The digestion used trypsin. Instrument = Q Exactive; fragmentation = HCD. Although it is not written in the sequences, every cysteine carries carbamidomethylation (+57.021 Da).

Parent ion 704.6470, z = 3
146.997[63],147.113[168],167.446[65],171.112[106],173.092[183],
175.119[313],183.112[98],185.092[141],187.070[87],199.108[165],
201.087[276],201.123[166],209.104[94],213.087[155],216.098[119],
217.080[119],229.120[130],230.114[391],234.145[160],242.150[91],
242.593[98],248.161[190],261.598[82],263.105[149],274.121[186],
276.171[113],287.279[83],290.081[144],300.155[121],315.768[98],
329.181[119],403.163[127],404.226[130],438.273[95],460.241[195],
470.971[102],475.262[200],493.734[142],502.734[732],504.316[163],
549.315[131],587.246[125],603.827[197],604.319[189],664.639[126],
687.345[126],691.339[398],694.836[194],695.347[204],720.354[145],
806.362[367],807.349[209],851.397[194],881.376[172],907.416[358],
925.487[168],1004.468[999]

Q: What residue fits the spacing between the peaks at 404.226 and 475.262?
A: The residue mass of alanine (A) is 71.037, which matches the gap of 71.036.

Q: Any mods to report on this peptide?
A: Negative.

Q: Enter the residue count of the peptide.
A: 18 residues.

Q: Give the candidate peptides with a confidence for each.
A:
1. ICEQFEAETPTDSEATQR 0.99

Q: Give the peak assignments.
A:
175.119,y1
274.121,b2
300.155,int(TPT)
403.163,b3
404.226,y3
475.262,y4
493.734,y9-H2O^2+
502.734,y9^2+
691.339,y6
806.362,y7
807.349,b6
907.416,y8
1004.468,y9